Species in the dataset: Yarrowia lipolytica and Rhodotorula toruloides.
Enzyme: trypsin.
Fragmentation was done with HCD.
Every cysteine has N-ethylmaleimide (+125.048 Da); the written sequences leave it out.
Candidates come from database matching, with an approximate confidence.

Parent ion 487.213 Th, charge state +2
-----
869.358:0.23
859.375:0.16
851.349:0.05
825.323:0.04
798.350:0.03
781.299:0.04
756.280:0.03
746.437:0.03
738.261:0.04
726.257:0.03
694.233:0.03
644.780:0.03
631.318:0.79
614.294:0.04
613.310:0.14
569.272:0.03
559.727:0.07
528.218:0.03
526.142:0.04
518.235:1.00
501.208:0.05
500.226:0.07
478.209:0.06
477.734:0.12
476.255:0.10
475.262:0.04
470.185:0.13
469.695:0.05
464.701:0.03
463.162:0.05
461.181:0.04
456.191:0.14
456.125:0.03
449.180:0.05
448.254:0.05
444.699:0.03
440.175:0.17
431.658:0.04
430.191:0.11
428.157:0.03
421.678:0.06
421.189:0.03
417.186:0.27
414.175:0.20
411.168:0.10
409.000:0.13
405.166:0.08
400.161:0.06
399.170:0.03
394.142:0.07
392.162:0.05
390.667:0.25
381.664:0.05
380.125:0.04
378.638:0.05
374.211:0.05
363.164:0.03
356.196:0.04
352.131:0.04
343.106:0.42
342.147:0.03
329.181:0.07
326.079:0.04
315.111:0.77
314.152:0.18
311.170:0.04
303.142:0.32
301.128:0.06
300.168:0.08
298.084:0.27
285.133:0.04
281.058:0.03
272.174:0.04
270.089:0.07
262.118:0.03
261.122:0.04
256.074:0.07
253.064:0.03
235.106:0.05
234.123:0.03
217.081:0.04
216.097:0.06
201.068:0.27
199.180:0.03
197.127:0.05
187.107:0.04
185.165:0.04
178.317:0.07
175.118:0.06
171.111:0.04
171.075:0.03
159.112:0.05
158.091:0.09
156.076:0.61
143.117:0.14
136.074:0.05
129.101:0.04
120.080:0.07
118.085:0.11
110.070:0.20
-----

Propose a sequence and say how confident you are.
* NCLTNFH: 99%

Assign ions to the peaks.
| m/z | ion |
|---|---|
| 110.070 | imm. H |
| 120.080 | imm. F |
| 156.076 | y1 |
| 216.097 | int(TN) |
| 234.123 | int(NF-CO) |
| 262.118 | int(NF) |
| 285.133 | y2-H2O |
| 303.142 | y2 |
| 311.170 | int(LTN-H2O) |
| 314.152 | int(CL-CO) |
| 315.111 | a2 |
| 326.079 | b2-NH3 |
| 329.181 | int(LTN) |
| 342.147 | int(CL) |
| 343.106 | b2 |
| 363.164 | int(TNF) |
| 400.161 | y3-NH3 |
| 417.186 | y3 |
| 421.189 | y6-H2O++ |
| 421.678 | y6-NH3++ |
| 430.191 | y6++ |
| 456.191 | b3 |
| 478.209 | prec-H2O++ |
| 500.226 | y4-H2O |
| 501.208 | y4-NH3 |
| 518.235 | y4 |
| 613.310 | y5-H2O |
| 614.294 | y5-NH3 |
| 631.318 | y5 |
| 859.375 | y6 |

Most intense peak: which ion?
mz=518.235; ion=y4; description=the last 4 residues (TNFH), charge 1+

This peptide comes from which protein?
Small ribosomal subunit protein eS1 (RPS1, A0A511K9V3, Rhodotorula toruloides), residues 1078 to 1084.

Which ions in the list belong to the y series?
y1, y2, y3, y4, y5 and y6.

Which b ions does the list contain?
b2 and b3.